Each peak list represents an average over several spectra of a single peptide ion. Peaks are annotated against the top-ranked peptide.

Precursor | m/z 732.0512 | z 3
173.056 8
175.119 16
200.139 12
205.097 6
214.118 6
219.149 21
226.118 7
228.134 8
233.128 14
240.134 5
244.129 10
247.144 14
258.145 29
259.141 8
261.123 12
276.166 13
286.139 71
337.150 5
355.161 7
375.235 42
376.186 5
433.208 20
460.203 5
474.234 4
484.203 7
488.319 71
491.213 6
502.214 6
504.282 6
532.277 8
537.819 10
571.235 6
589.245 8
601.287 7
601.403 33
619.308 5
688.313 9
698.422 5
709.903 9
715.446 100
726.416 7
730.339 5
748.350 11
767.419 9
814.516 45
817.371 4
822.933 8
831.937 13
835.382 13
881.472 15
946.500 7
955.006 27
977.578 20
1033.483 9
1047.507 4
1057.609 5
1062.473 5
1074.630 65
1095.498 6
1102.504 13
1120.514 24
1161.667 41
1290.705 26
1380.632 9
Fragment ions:
* 175.119 = y1
* 276.166 = y2
* 375.235 = y3
* 488.319 = y4
* 601.403 = y5
* 715.446 = y6
* 814.516 = y7
* 977.578 = y8
* 1074.630 = y9
* 537.819 = y9^2+
* 1161.667 = y10
* 1290.705 = y11
* 709.903 = y12^2+
* 767.419 = y13^2+
* 831.937 = y14^2+
* 881.472 = y15^2+
* 955.006 = y16^2+
* 173.056 = b2
* 286.139 = b3
* 433.208 = b4
* 532.277 = b5
* 1033.483 = b9
* 1120.514 = b10
* 1380.632 = b12
* 259.141 = y2-17
* 698.422 = y6-17
* 1057.609 = y9-17
* 822.933 = y14-18^2+
* 946.500 = y16-17^2+
* 1102.504 = b10-18
* 258.145 = a3
* 504.282 = a5
* 200.139 = int. NL-28
* 214.118 = int. VN
* 219.149 = int. FV-28
* 228.134 = int. NL
* 233.128 = int. PY-28
* 244.129 = int. DK
* 247.144 = int. FV
* 261.123 = int. PY
* 376.186 = int. FVE
* 460.203 = int. DKES
* 474.234 = int. PYVN
* 491.213 = int. FVED
* 502.214 = int. EDKE
Top candidate: DGIFVEDKESPYVNLIVTR
Estimated confidence: 99%
PTMs: none; Elemental formula: C99H156N24O32; Monoisotopic mass: 2193.1317 Da; Matched intensity: 88%; Backbone bonds with an ion: 17 of 18; From protein: D-methionine-binding lipoprotein MetQ (metQ, P28635); Protein's organism: Escherichia coli

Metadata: Organism of origin: Escherichia coli. Precursor fragmentation: HCD.